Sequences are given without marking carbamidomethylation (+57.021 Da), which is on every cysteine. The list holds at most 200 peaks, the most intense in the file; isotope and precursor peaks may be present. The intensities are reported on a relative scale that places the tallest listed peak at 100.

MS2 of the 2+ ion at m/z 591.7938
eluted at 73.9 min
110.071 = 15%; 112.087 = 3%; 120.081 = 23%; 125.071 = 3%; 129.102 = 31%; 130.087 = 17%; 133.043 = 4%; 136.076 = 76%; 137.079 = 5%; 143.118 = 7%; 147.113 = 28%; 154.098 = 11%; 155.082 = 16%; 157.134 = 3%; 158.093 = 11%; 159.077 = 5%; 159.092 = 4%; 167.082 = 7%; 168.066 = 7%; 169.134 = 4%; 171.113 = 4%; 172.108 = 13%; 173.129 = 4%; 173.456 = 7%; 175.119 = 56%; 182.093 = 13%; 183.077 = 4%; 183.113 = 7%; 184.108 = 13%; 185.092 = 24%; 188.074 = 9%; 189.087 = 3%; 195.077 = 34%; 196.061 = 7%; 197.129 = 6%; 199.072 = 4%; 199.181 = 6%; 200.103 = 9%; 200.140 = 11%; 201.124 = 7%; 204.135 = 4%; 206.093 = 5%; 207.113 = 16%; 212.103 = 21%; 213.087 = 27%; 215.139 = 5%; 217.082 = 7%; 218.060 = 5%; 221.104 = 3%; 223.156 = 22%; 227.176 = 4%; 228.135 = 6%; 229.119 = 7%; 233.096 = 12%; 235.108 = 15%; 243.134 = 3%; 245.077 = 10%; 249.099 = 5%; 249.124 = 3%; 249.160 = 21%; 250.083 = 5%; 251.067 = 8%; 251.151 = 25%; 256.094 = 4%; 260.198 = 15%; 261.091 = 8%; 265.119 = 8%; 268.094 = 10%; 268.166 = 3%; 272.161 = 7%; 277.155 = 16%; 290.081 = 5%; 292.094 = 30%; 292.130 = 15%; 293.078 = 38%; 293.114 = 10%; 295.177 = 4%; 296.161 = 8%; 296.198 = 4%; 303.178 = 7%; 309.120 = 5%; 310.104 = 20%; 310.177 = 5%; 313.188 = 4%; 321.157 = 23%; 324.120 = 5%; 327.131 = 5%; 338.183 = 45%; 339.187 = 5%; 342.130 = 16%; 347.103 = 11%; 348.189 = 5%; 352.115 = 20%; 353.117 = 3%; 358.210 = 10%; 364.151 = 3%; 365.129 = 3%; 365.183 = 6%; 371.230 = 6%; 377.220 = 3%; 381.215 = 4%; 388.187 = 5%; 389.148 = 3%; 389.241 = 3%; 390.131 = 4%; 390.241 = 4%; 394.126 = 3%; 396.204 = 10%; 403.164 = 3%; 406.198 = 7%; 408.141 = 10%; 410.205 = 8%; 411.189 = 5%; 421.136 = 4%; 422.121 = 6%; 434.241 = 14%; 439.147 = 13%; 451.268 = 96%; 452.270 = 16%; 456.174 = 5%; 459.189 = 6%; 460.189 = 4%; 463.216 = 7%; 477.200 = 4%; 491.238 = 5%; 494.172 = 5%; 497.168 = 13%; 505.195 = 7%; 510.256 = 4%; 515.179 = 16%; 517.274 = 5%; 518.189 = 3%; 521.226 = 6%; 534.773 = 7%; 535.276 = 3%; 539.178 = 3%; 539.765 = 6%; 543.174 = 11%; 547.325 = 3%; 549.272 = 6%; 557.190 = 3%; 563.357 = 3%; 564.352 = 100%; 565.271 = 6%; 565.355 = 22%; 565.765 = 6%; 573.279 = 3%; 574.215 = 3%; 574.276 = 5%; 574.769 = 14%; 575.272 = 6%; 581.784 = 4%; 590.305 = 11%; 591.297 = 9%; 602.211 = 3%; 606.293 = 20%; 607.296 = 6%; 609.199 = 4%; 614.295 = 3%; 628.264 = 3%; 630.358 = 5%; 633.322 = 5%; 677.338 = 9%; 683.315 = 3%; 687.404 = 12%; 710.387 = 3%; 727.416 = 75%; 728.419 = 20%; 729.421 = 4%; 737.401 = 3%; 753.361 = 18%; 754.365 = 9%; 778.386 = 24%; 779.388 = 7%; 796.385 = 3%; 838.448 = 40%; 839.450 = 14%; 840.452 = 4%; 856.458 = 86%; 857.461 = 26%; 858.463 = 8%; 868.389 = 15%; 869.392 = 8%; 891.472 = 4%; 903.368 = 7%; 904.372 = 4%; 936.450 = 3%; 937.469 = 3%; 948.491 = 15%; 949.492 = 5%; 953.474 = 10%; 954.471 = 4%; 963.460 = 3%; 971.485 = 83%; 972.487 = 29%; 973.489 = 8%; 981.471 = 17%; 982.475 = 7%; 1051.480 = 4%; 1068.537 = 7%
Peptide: NPDEYILYR (0.99)
Mods: none; Elemental formula: C54H79N13O17; Share of listed intensity explained: 52%; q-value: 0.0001; Protein match: Tetratricopeptide repeat protein (HMPREF0397_1026, D5RCU1); Location: 820-828; Precursor neutral mass: 1181.573 Da
Peak labels:
112.087 → immonium R-NH3
136.076 → immonium Y
137.079 → immonium Y iso1
158.093 → y1-NH3
175.119 → y1
184.108 → a2
185.092 → int PD-CO
195.077 → b2-NH3
199.181 → int IL-CO
212.103 → b2
213.087 → int PD
217.082 → int DE-CO
227.176 → int IL
245.077 → int DE
249.160 → int YI-CO
265.119 → int EY-CO
277.155 → int YI
293.114 → int EY
309.120 → b3-H2O
310.104 → b3-NH3
321.157 → y2-NH3
324.120 → int PDE-H2O
327.131 → b3
338.183 → y2
339.187 → y2 iso1
342.130 → int PDE
388.187 → int EYI-H2O
390.131 → int DEY-H2O
390.241 → int YIL
406.198 → int EYI
408.141 → int DEY
434.241 → y3-NH3
439.147 → b4-NH3
451.268 → y3
452.270 → y3 iso1
456.174 → b4
505.195 → int PDEY
521.226 → int DEYI
534.773 → y8²⁺
535.276 → y8²⁺ iso1
547.325 → y4-NH3
564.352 → y4
565.355 → y4 iso1
602.211 → b5-NH3
710.387 → y5-NH3
727.416 → y5
728.419 → y5 iso1
729.421 → y5 iso2
838.448 → y6-H2O
839.450 → y6-H2O iso1
840.452 → y6-H2O iso2
856.458 → y6
857.461 → y6 iso1
858.463 → y6 iso2
953.474 → y7-H2O
954.471 → y7-H2O iso1
971.485 → y7
972.487 → y7 iso1
973.489 → y7 iso2
1068.537 → y8

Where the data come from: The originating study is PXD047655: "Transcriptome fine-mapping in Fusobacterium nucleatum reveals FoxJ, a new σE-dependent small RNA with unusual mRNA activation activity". The sample was obtained from Fusobacterium nucleatum subsp. nucleatum ATCC 23726. Sample details: strain: ATCC 23726; material: cells; genome: NZ_CP028109.1. Enzyme: trypsin. Data were collected with HCD fragmentation on Orbitrap Fusion.